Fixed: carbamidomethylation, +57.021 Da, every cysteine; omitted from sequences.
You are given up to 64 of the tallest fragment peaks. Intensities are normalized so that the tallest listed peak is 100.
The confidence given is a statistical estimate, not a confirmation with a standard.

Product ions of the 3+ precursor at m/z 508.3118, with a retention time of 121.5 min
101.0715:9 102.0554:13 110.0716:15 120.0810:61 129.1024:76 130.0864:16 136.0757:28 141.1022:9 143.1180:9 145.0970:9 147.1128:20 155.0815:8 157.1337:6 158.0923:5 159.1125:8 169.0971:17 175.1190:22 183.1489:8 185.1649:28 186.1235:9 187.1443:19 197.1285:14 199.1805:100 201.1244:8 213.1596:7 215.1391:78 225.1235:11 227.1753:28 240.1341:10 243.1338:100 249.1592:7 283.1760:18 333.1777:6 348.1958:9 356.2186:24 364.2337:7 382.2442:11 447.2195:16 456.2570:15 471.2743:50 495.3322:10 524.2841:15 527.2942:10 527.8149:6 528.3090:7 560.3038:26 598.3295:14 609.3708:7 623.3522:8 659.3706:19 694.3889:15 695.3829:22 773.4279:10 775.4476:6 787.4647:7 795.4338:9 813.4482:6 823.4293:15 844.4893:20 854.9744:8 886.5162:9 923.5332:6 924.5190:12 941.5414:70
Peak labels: y1 +K 147.1128; y3 +GE 333.1777; y4 +N 447.2195; y5 +L 560.3038; y6 +V 659.3706; y7 +K 787.4647; y8 +G 844.4893; y9 +P 941.5414; y9^2 471.2743; y10^2 +L 527.8149; b2 +LL 227.1753; b3 +E 356.2186; y1-H2O 129.1024; y1-NH3 130.0864; y9-H2O 923.5332; y9-NH3 924.5190; a2 199.1805; int PGK 283.1760; int PGKV 382.2442; int PGKVL 495.3322; int PGKVLN 609.3708; immonium E 102.0554
Candidate: LLELLPGKVLNGEK (99%)
PTMs: none
Formula: C70H123N17O20
Mass error: +0.4 ppm
Intensity explained: 45%
Backbone bonds with an ion: 11 of 13
Source protein: Cleavage and polyadenylation specificity factor subunit 7 (CPSF7, Q8N684)
Protein positions: 141-154
Protein's organism: Homo sapiens
Measured neutral mass: 1521.914 Da
Stretches of unproven order: G12-E13
Probably co-isolated: LVLYDRPLKIEAVYVSR, 4+, precursor 509.30. Ions: y1 175.1190; b2 213.1596; y4 524.2841; y5 623.3522; y6 694.3889; y7 823.4293

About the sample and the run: Taxonomy: Homo sapiens. Experimental condition: material: peripheral blood mononuclear cells; treatment: inflammatory stimulation; extract: nuclear proteins; method: Q Exactive LC-MS/MS. Enzyme used for proteolysis: trypsin. The peptide ions were fragmented by HCD.